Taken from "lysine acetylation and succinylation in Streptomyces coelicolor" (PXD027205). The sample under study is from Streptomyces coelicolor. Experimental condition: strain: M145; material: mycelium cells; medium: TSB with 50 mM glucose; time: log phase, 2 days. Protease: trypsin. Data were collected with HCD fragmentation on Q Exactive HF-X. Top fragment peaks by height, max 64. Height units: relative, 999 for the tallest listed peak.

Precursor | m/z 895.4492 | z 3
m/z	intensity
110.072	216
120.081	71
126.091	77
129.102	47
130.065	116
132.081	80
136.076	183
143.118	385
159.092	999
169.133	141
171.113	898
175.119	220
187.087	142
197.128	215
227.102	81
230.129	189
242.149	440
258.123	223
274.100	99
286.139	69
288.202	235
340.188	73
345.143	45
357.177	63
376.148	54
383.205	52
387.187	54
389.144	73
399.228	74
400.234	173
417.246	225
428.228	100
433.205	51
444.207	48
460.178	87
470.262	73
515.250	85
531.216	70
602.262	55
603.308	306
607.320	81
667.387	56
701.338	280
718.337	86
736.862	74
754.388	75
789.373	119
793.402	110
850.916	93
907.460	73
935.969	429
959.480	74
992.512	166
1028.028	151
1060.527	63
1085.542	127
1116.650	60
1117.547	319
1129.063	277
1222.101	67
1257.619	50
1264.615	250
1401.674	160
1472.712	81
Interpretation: VAAWSDAIGLDLAHFGTK[Acetyl]ADADEIR
Probability correct: 99%
Also possible: nothing close
Elemental formula: C119H182N32O39; Calculated monoisotopic mass: 2683.3242 Da; From protein: Malonyl CoA-acyl carrier protein transacylase (fabD, Q7AKN9); Protein positions: 30-54; Order not fixed by the main ion series: V1-A2, A21-D22
Ions assigned:
110.072	216	Imm-H
120.081	71	Imm-F
126.091	77	Imm-K(ac)-NH3
129.102	47	?
130.065	116	?
132.081	80	?
136.076	183	?
143.118	385	a2+
159.092	999	Imm-W
169.133	141	?
171.113	898	b2+
175.119	220	y1+
187.087	142	?
197.128	215	?
227.102	81	?
230.129	189	internal AW-CO
242.149	440	b3+
258.123	223	internal AW
274.100	99	?
286.139	69	internal GLD
288.202	235	y2+
340.188	73	?
345.143	45	?
357.177	63	internal K[Acetyl]AD
376.148	54	?
383.205	52	?
387.187	54	internal SDAI
389.144	73	internal WSD
399.228	74	?
400.234	173	a4+
417.246	225	y3+
428.228	100	b4+
433.205	51	?
444.207	48	?
460.178	87	?
470.262	73	?
515.250	85	y4-NH3+
531.216	70	?
602.262	55	?
603.308	306	y5+
607.320	81	?
667.387	56	?
701.338	280	?
718.337	86	y6+
736.862	74	y13++
754.388	75	?
789.373	119	y7+
793.402	110	y14++
850.916	93	y15++
907.460	73	y16++
935.969	429	y17++
959.480	74	y8+
992.512	166	y18++
1028.028	151	y19++
1060.527	63	y9+
1085.542	127	y20++
1116.650	60	?
1117.547	319	y10+
1129.063	277	y21++
1222.101	67	y22++
1257.619	50	y23++
1264.615	250	y11+
1401.674	160	y12+
1472.712	81	y13+